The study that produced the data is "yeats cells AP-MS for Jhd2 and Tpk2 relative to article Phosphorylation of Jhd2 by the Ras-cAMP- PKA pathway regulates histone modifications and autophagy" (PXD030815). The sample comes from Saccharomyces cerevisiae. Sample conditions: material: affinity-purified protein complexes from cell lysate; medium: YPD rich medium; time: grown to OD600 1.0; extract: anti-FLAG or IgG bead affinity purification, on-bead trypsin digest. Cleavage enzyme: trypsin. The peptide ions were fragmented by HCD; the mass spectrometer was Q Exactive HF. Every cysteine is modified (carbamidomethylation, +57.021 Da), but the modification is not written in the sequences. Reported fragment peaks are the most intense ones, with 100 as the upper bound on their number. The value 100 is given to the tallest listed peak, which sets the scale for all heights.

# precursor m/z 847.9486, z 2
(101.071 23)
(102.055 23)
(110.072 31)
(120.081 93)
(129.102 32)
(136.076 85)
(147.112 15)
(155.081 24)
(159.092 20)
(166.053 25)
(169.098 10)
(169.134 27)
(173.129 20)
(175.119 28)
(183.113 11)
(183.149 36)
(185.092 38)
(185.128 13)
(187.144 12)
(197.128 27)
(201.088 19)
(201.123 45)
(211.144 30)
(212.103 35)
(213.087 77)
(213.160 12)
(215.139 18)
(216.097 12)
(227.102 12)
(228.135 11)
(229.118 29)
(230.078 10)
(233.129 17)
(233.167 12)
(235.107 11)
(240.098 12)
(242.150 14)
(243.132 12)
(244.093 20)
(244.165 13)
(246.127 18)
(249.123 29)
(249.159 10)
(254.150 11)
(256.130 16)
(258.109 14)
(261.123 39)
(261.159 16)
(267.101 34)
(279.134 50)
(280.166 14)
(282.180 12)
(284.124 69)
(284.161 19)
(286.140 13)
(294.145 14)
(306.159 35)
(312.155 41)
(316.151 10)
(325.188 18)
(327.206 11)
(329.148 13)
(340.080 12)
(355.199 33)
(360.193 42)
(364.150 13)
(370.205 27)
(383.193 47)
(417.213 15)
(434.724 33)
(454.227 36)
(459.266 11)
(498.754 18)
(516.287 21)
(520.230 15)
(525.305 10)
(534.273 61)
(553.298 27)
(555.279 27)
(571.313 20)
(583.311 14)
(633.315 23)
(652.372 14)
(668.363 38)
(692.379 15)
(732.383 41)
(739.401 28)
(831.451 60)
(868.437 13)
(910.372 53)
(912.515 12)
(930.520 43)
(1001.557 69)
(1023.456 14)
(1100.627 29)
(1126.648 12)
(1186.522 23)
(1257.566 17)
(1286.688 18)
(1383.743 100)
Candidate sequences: {"DPVPGEVAVVVICNAR": "99%"}
Modifications: only the fixed ones | Precursor mass error: +0.3 ppm | Explained intensity: 33% | From protein: ATP-dependent RNA helicase SUB2 (SUB2, Q07478) | Protein positions: 125-140 | Protein's organism: Saccharomyces cerevisiae | Precursor neutral mass: 1693.883 Da | Specificity: one end was not made by the enzyme
Fragment matches:
175.119 → y1+
520.230 → y4+
633.315 → y5+
732.383 → y6+
831.451 → y7+
930.520 → y8+
1001.557 → y9+
1100.627 → y10+
1286.688 → y12+
1383.743 → y13+
692.379 → y13++
213.087 → b2+
312.155 → b3+
294.145 → b3-H2O+
185.092 → a2+
284.161 → a3+
254.150 → VPG internal
284.124 → PGE internal
286.140 → GEV internal
383.193 → VPGE internal
454.227 → PGEVA internal
553.298 → PGEVAV internal
102.055 → immonium E